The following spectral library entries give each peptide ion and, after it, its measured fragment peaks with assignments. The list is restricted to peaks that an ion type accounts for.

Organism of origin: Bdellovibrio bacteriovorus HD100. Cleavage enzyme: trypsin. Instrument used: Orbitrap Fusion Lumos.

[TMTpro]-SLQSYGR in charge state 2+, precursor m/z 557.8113
215.113 / 5328 y2-NH3+
232.140 / 1615 y2+
305.214 / 1170 intact tag
364.251 / 829 a1+
378.176 / 4158 y3-NH3+
392.246 / 4460 b1+
395.203 / 3145 y3+
465.208 / 1167 y4-NH3+
477.336 / 1156 a2+
482.235 / 3143 y4+
487.319 / 1108 b2-H2O+
505.330 / 6951 b2+
548.806 / 3186 p-H2O++
593.268 / 1608 y5-NH3+
605.394 / 1318 a3+
610.292 / 1416 y5+
633.389 / 8458 b3+
692.427 / 1587 a4+
702.409 / 4281 b4-H2O+
706.352 / 818 y6-NH3+
720.420 / 9999 b4+
723.378 / 2614 y6+
855.489 / 2424 a5+
883.480 / 2718 b5+
Certainty: 0.99

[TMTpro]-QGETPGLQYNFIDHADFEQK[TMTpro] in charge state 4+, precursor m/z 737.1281
155.081 / 1704 PG internal
242.148 / 358 LQ internal
268.165 / 797 PGL internal
278.113 / 1210 YN internal
288.119 / 321 GET internal
305.213 / 749 intact tag
324.129 / 666 DHA internal
396.222 / 2272 PGLQ internal
405.279 / 502 a1+
433.272 / 2546 b1+
451.319 / 5053 y1+
490.294 / 1507 b2+
562.352 / 1018 y2-NH3+
579.376 / 3254 y2+
589.807 / 1383 y7++
591.340 / 1180 a3+
619.335 / 6562 b3+
647.322 / 618 y8++
647.827 / 660 y8++ isotope
692.391 / 2374 a4+
702.372 / 1766 b4-H2O+
703.865 / 749 y9++
708.421 / 1763 y3+
720.383 / 9999 b4+
834.420 / 486 y11++
855.487 / 1456 y4+
874.456 / 4377 b6+
915.951 / 1089 y12++
916.451 / 2274 y12++ isotope
959.549 / 816 a7+
970.518 / 2240 y5+
987.545 / 1284 b7+
1041.552 / 1865 y6+
1178.609 / 801 y7+
1293.636 / 515 y8+
Certainty: 0.99